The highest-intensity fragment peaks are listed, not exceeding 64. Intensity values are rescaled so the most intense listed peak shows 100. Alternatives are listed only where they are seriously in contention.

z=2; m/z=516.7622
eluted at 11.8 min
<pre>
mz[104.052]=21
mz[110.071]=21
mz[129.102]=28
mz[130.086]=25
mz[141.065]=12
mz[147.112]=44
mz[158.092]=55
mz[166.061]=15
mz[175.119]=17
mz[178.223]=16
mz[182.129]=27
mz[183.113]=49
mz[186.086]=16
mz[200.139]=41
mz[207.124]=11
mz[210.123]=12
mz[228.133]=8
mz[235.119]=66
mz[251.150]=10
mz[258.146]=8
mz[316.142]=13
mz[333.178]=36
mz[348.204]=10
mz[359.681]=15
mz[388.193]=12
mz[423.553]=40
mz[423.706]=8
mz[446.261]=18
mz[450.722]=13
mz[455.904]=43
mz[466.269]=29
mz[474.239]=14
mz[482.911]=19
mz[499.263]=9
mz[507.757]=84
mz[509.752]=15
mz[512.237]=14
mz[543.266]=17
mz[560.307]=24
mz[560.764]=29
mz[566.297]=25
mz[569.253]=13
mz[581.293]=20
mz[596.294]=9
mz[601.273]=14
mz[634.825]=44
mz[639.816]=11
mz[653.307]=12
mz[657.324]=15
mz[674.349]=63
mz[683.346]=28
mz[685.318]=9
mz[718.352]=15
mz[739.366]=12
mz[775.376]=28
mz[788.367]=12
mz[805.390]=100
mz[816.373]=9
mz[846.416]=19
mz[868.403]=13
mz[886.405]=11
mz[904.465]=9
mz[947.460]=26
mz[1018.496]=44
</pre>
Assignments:
104.05 imm M
129.10 y1-H2O+
130.09 y1-NH3+
147.11 y1+
200.14 a2+
210.12 b2-H2O+
228.13 b2+
258.15 y2-H2O+
333.18 y3+
446.26 y4+
507.76 p-H2O++
560.31 y5+
569.25 b5-H2O+
657.32 y6-NH3+
674.35 y6+
739.37 b7-H2O+
788.37 y7-NH3+
805.39 y7+
868.40 b8-H2O+
886.41 b8+
904.47 y8+
Peptide: QVMNNLGEK, confident
Modified residues: none | Calculated monoisotopic mass: 1031.5070 Da | Precursor mass error: +2.8 ppm | Share of listed intensity explained: 39% | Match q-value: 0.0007 | Residues whose order the peaks leave open: G7-E8
Further peaks fit a co-eluting peptide: NAPHLATAGHDYGVK, 3+, precursor 517.60. Ions: b2+ 186.09, y4+ 466.27, y5+ 581.29, y6+ 718.35, y7+ 775.38, y8+ 846.42, y9+ 947.46, y10+ 1018.50

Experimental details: Sample species: Pyropia haitanensis. The sample: material: thalli; treatment: desiccation to 5% relative water content. Cleavage enzyme: trypsin. The fragmentation method was HCD, and the measurements were made on Orbitrap Fusion Lumos.